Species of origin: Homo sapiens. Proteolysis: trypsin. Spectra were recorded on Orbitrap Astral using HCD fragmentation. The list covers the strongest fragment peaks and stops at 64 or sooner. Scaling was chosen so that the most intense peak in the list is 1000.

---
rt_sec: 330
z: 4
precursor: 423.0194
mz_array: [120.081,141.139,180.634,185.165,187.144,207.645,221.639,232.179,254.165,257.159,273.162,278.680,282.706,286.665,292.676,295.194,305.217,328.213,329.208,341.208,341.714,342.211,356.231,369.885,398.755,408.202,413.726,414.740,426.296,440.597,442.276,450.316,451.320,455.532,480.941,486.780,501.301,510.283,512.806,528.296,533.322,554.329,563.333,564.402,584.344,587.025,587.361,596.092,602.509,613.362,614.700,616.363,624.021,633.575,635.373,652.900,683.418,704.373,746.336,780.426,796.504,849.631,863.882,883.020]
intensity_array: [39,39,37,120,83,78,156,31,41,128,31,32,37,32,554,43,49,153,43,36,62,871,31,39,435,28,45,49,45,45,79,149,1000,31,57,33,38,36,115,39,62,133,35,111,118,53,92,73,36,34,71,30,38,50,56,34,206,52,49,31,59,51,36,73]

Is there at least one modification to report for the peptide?
Yes; a TMTpro tag on the N-terminus and a TMTpro tag on K10.

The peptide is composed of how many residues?
Residue count: 10.

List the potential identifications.
[+304.2071]-HAAVLVETIK[+304.2071], near certain

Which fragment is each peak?
221.639	b1^2
257.159	b2^2
282.706	y2^2
292.676	b3^2
342.211	b4^2
398.755	b5^2
442.276	b1
451.320	y1
512.806	b7^2
554.329	b8-H2O^2
563.333	b8^2
564.402	y2
584.344	b3
683.418	b4
796.504	b5

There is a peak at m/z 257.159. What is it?
Assignment for m/z 257.159: b2^2, i.e. the first 2 residues (HA), charge 2+.

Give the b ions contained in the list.
b1, b2, b3, b4, b5, b7 and b8.

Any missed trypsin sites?
Missed cleavages: none.